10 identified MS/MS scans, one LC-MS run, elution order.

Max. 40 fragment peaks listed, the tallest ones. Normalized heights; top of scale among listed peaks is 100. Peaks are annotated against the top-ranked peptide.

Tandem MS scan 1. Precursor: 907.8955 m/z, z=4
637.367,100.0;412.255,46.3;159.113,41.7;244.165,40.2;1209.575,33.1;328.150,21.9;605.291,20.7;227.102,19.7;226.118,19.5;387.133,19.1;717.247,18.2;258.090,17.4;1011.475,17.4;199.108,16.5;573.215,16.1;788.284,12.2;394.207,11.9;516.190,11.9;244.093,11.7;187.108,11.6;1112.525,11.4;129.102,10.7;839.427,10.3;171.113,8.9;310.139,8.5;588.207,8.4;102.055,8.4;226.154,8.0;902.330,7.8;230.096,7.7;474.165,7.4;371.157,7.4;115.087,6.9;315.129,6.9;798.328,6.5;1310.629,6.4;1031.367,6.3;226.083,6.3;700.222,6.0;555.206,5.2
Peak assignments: 244.17 (y2 +PK), 412.26 (y4 +PA), 637.37 (y6 +PQ), 839.43 (y8 +SD), 1011.48 (y10 +GD), 1112.53 (y11 +T), 1209.58 (y12 +P), 605.29 (y12++), 1310.63 (y13 +T), 187.11 (b2 +SV), 129.10 (y1-H2O), 226.15 (y2-H2O), 159.11 (a2), 171.11 (int. TP-CO), 199.11 (int. TP), 226.08 (int. NE-H2O), 226.12 (int. PQ), 227.10 (int. PE), 230.10 (int. PC(cam)-CO), 244.09 (int. NE), 258.09 (int. PC(cam)), 310.14 (int. PET-H2O), 315.13 (int. NEA), 328.15 (int. PET), 371.16 (int. PTGD), 387.13 (int. PC(cam)E), 394.21 (int. PQPA), 474.17 (int. PC(cam)ES), 573.22 (int. PTGDSD), 588.21 (int. PC(cam)ESN), 717.25 (int. PC(cam)ESNE), 102.06 (Imm-E)
Proposed peptide: SVPC(cam)ESNEANEANEANKTM(ox)PETPTGDSDPQPAPK
Match confidence: 0.90
Other contenders: -
Calculated mass: 3627.5577 Da; Intensity explained: 91%; Bond coverage: 9 of 33; Organism: Homo sapiens

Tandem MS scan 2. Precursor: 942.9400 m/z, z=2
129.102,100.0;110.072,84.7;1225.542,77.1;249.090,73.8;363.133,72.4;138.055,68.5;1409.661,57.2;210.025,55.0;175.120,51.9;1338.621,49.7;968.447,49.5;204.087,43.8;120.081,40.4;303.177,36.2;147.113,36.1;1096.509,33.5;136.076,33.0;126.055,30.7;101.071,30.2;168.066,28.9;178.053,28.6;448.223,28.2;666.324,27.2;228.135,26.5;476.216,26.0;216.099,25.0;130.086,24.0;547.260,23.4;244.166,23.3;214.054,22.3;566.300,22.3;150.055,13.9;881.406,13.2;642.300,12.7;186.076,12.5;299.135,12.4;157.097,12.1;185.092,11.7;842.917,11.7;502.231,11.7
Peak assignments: 175.12 (y1 +R), 303.18 (y2 +Q), 666.32 (y5 +AYE), 881.41 (y7 +SQ), 968.45 (y8 +S), 1096.51 (y9 +Q), 1225.54 (y10 +E), 1338.62 (y11 +I), 1409.66 (y12 +A), 249.09 (b2 +TM(ox)), 363.13 (b3 +N), 476.22 (b4 +L), 547.26 (b5 +A), 185.09 (b2-CH4SO), 299.14 (b3-CH4SO), 448.22 (a4), 216.10 (int. QS), 228.14 (int. NL), 101.07 (Imm-Q), 136.08 (Imm-Y)
Proposed peptide: TM(ox)NLAIEQSSQAYEQR
Match confidence: 0.99
Other contenders: -
Calculated mass: 1883.8683 Da; Intensity explained: 53%; Bond coverage: 11 of 15; Organism: Homo sapiens

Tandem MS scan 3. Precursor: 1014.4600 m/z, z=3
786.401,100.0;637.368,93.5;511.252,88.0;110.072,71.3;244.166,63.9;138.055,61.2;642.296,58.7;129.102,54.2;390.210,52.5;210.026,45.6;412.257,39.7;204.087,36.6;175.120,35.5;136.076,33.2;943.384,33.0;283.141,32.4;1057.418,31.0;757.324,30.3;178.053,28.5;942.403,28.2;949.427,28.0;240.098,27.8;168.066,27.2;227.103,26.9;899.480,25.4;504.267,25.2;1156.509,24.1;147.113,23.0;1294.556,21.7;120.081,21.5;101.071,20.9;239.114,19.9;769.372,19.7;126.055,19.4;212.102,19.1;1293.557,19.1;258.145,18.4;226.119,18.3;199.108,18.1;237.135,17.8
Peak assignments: 175.12 (y1 +R), 390.21 (y3 +QS), 642.30 (y5 +HD), 757.32 (y6 +D), 942.40 (y8 +AN), 1156.51 (y10 +VD), 1293.56 (y11 +H), 239.11 (b2-H2O), 240.10 (b2-NH3), 101.07 (a1), 110.07 (Imm-H), 120.08 (Imm-F), 136.08 (Imm-Y), 1294.56 (y11 isotope)
Proposed peptide: QQTESKGSFSIQYTYHVDANDHDQSR
Match confidence: 0.90
Other contenders: -
Calculated mass: 3040.3547 Da; Intensity explained: 32%; Bond coverage: 7 of 25; Organism: Homo sapiens

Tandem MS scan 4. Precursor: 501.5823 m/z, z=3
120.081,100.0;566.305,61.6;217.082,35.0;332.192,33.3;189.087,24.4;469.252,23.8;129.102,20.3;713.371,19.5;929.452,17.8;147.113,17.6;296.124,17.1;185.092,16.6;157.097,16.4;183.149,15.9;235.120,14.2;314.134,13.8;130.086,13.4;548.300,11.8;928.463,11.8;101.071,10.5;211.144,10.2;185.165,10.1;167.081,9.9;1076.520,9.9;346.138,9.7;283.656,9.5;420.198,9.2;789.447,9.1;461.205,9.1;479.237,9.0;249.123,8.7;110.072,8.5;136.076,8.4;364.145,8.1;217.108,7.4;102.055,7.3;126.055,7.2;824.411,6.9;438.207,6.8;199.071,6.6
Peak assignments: 147.11 (y1 +K), 332.19 (y3 +GQ), 469.25 (y4 +H), 566.31 (y5 +P), 283.66 (y5++), 713.37 (y6 +F), 929.45 (y8 +SQ(deam)), 1076.52 (y9 +F), 211.14 (b2 +LP), 129.10 (y1-H2O), 130.09 (y1-NH3), 183.15 (a2), 157.10 (int. PS-CO), 167.08 (int. PS-H2O), 185.09 (int. PS), 189.09 (int. SE-CO), 199.07 (int. SE-H2O), 217.08 (int. SE), 235.12 (int. PH), 296.12 (int. PSE-H2O), 314.13 (int. PSE), 420.20 (int. PHGQ), 461.21 (int. PSEF), 101.07 (Imm-Q), 102.06 (Imm-E), 110.07 (Imm-H), 120.08 (Imm-F)
Proposed peptide: LPSEFSQ(deam)FPHGQK
Match confidence: 0.95
Other contenders: -
Calculated mass: 1501.7201 Da; Intensity explained: 83%; Bond coverage: 8 of 12; Organism: Homo sapiens

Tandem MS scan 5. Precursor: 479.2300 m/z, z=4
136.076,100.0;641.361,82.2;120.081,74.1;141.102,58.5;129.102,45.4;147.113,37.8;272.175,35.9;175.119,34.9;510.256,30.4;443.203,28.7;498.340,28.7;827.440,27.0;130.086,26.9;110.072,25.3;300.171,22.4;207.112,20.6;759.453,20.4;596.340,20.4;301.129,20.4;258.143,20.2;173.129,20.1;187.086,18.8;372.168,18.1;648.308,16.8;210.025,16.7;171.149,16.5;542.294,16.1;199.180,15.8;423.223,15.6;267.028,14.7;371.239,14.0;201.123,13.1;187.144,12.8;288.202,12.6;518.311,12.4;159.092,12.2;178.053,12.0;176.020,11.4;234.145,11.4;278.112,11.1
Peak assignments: 147.11 (y1 +K), 423.22 (y3 +FE), 510.26 (y4 +S), 301.13 (b2 +YH), 372.17 (b3 +A), 443.20 (b4 +A), 129.10 (y1-H2O), 130.09 (y1-NH3), 258.14 (y2-H2O), 110.07 (Imm-H), 120.08 (Imm-F), 136.08 (Imm-Y)
Proposed peptide: YHAAPC(cam)NSIYNISFEK
Match confidence: 0.90
Other contenders: -
Calculated mass: 1912.8778 Da; Intensity explained: 42%; Bond coverage: 6 of 15; Organism: Homo sapiens

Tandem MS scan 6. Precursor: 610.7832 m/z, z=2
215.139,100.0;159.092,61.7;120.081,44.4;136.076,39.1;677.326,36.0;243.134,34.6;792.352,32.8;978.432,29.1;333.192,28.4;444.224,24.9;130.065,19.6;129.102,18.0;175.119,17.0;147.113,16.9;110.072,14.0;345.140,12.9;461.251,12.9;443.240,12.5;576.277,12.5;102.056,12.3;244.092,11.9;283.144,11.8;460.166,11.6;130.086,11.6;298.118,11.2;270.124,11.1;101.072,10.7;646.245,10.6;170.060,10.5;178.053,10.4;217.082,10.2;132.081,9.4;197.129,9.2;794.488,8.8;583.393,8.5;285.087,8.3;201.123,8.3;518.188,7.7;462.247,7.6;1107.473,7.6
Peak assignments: 147.11 (y1 +K), 333.19 (y2 +W), 461.25 (y3 +Q), 576.28 (y4 +D), 677.33 (y5 +T), 792.35 (y6 +D), 978.43 (y7 +W), 1107.47 (y8 +E), 243.13 (b2 +IE), 129.10 (y1-H2O), 130.09 (y1-NH3), 443.24 (y3-H2O), 444.22 (y3-NH3), 215.14 (a2), 217.08 (int. DT), 244.09 (int. DQ), 345.14 (int. TDQ), 460.17 (int. DTDQ), 518.19 (int. WDTD), 101.07 (Imm-Q), 102.06 (Imm-E), 159.09 (Imm-W)
Proposed peptide: IEWDTDQWK
Match confidence: 0.99
Other contenders: -
Calculated mass: 1219.5510 Da; Intensity explained: 67%; Bond coverage: 8 of 8

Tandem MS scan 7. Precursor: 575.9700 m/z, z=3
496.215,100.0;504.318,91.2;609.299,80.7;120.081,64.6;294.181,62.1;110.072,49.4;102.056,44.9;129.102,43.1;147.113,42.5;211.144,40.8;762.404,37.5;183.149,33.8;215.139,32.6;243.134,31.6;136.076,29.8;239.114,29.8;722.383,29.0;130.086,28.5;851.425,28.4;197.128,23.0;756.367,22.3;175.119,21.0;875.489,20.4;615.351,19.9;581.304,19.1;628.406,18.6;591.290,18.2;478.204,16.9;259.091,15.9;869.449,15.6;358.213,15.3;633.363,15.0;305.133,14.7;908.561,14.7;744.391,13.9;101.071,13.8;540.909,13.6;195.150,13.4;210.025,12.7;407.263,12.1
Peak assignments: 147.11 (y1 +K), 294.18 (y2 +F), 407.26 (y3 +L), 504.32 (y4 +P), 633.36 (y5 +E), 762.40 (y6 +E), 875.49 (y7 +I), 239.11 (b2 +HT), 496.22 (b4 +QE), 609.30 (b5 +L), 722.38 (b6 +L), 851.43 (b7 +E), 129.10 (y1-H2O), 130.09 (y1-NH3), 615.35 (y5-H2O), 478.20 (b4-H2O), 591.29 (b5-H2O), 581.30 (a5), 183.15 (int. PL-CO), 211.14 (int. PL), 215.14 (int. EL-CO), 243.13 (int. EL), 259.09 (int. EE), 358.21 (int. PLF), 101.07 (Imm-Q), 102.06 (Imm-E), 110.07 (Imm-H), 120.08 (Imm-F)
Proposed peptide: HTQELLEIEEPLFK
Match confidence: 0.90
Other contenders: -
Calculated mass: 1724.8985 Da; Intensity explained: 83%; Bond coverage: 11 of 13; Organism: Homo sapiens

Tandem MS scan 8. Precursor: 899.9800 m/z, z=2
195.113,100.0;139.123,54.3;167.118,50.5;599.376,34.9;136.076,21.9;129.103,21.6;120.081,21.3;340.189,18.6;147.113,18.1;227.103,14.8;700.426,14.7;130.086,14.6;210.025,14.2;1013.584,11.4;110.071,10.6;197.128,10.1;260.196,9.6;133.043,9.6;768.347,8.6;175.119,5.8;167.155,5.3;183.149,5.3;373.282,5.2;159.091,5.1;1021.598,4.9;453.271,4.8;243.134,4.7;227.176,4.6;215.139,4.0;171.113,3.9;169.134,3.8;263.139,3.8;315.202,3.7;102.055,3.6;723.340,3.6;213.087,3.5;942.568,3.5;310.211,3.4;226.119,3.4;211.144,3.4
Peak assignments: 147.11 (y1 +K), 260.20 (y2 +L), 373.28 (y3 +L), 599.38 (y5 +PE), 700.43 (y6 +T), 1013.58 (y9 +AEL), 129.10 (y1-H2O), 130.09 (y1-NH3), 195.11 (b2-H2O), 768.35 (b6-H2O), 197.13 (int. LT-H2O), 215.14 (int. LT), 227.10 (int. PE), 227.18 (int. LL), 243.13 (int. EL), 340.19 (int. PEL), 453.27 (int. PELL), 102.06 (Imm-E), 133.04 (Imm-C(cam)), 159.09 (Imm-W)
Proposed peptide: (ac)-VALC(cam)NWAELTPELLK
Match confidence: 0.90
Other contenders: -
Calculated mass: 1797.9335 Da; Intensity explained: 58%; Bond coverage: 6 of 14; Organism: Homo sapiens

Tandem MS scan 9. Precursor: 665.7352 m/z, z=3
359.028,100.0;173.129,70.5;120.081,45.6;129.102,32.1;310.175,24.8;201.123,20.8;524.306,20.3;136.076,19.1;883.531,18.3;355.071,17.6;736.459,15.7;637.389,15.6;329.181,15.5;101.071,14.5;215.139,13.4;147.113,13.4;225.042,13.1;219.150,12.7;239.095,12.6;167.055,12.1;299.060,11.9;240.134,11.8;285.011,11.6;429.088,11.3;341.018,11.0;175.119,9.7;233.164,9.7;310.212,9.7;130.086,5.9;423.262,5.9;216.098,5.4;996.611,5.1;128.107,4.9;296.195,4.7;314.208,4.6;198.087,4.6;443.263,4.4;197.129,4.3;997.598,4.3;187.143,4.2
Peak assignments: 147.11 (y1 +K), 310.18 (y2 +Y), 423.26 (y3 +L), 524.31 (y4 +T), 637.39 (y5 +I), 736.46 (y6 +V), 883.53 (y7 +F), 996.61 (y8 +L), 201.12 (b2 +SI), 329.18 (b3 +Q), 129.10 (y1-H2O), 130.09 (y1-NH3), 173.13 (a2), 187.14 (int. TL-CO), 197.13 (int. TL-H2O), 198.09 (int. QS-H2O), 215.14 (int. TL), 216.10 (int. QS), 296.20 (int. VIT-H2O), 314.21 (int. VIT), 101.07 (Imm-Q), 120.08 (Imm-F), 136.08 (Imm-Y)
Proposed peptide: SIQSIQKTLLFVITLYK
Match confidence: 0.99
Other contenders: -
Calculated mass: 1994.1816 Da; Intensity explained: 59%; Bond coverage: 10 of 16; Organism: Homo sapiens

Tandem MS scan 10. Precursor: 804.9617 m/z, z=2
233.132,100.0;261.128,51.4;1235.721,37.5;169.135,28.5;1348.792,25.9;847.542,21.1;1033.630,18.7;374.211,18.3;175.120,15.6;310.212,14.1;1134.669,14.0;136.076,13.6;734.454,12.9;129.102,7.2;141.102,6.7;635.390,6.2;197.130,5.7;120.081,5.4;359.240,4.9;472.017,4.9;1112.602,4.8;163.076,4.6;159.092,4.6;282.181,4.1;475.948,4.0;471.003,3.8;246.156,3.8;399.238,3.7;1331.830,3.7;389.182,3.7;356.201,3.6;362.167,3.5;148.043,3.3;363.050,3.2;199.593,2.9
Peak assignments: 175.12 (y1 +R), 246.16 (y2 +A), 359.24 (y3 +L), 635.39 (y5 +YI), 734.45 (y6 +V), 847.54 (y7 +I), 1033.63 (y8 +W), 1134.67 (y9 +T), 1235.72 (y10 +T), 1348.79 (y11 +I), 261.13 (b2 +M(ox)I), 374.21 (b3 +I), 197.13 (b2-CH4SO), 310.21 (b3-CH4SO), 356.20 (b3-H2O), 233.13 (a2), 389.18 (int. TTW), 399.24 (int. WIV), 136.08 (Imm-Y), 159.09 (Imm-W)
Proposed peptide: M(ox)IITTWIVYILAR
Match confidence: 0.99
Other contenders: -
Calculated mass: 1607.9109 Da; Intensity explained: 81%; Bond coverage: 10 of 12; Organism: Homo sapiens

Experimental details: Derived from Homo sapiens. The peptides come from proteins digested with trypsin. Fragmentation used: HCD.